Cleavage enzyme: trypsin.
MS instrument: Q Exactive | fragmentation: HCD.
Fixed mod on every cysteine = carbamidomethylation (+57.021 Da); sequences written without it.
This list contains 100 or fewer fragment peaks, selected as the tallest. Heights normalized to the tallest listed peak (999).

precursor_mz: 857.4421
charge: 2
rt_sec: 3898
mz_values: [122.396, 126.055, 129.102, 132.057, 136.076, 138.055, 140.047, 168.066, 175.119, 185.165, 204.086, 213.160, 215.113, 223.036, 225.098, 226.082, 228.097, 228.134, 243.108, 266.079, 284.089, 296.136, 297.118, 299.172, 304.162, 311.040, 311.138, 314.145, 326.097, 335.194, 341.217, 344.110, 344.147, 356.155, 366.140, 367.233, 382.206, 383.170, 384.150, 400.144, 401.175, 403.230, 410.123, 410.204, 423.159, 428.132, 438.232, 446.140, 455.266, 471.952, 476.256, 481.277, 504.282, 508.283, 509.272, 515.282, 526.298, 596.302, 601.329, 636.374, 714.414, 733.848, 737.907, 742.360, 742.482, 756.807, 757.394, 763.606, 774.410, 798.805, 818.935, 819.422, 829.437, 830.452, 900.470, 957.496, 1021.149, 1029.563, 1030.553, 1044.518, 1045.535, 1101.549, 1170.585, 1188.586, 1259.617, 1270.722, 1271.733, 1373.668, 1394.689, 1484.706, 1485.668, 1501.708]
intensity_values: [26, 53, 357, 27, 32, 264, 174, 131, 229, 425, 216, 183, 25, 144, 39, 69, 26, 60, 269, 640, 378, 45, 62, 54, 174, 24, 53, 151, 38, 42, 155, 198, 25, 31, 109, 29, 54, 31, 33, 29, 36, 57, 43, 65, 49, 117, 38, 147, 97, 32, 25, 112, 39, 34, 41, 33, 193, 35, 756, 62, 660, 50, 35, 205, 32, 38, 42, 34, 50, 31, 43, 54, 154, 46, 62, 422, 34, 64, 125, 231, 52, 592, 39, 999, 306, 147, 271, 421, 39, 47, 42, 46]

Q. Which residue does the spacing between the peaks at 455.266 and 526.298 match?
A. The gap comes to 71.032. The residue that fits is alanine (A), residue mass 71.037.

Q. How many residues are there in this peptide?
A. Number of residues: 17.

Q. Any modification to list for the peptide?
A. None to report.

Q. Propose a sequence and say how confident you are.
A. LVQNASGSGADLPTVER
Probability: 99%

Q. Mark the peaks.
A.
| m/z | ion |
|---|---|
| 175.119 | y(1) +R |
| 304.162 | y(2) +E |
| 403.230 | y(3) +V |
| 504.282 | y(4) +T |
| 601.329 | y(5) +P |
| 714.414 | y(6) +L |
| 829.437 | y(7) +D |
| 900.470 | y(8) +A |
| 957.496 | y(9) +G |
| 1044.518 | y(10) +S |
| 1101.549 | y(11) +G |
| 1188.586 | y(12) +S |
| 1259.617 | y(13) +A |
| 1373.668 | y(14) +N |
| 1501.708 | y(15) +Q |
| 213.160 | b(2) +LV |
| 341.217 | b(3) +Q |
| 455.266 | b(4) +N |
| 526.298 | b(5) +A |
| 757.394 | b(8) +SGS |
| 1170.585 | y(12)-H2O |
| 1484.706 | y(15)-NH3 |
| 742.360 | y(15)-H2O++ |
| 438.232 | b(4)-NH3 |
| 508.283 | b(5)-H2O |
| 509.272 | b(5)-NH3 |
| 596.302 | b(6)-NH3 |
| 185.165 | a(2) |
| 215.113 | int. QN-CO |
| 228.134 | int. VQ |
| 243.108 | int. QN |
| 314.145 | int. QNA |
| 401.175 | int. QNAS |

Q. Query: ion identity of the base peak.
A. m/z 1188.586 corresponds to y(12), i.e. the last 12 residues (SGSGADLPTVER), charge 1+.

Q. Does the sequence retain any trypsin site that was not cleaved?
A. Missed sites: 0.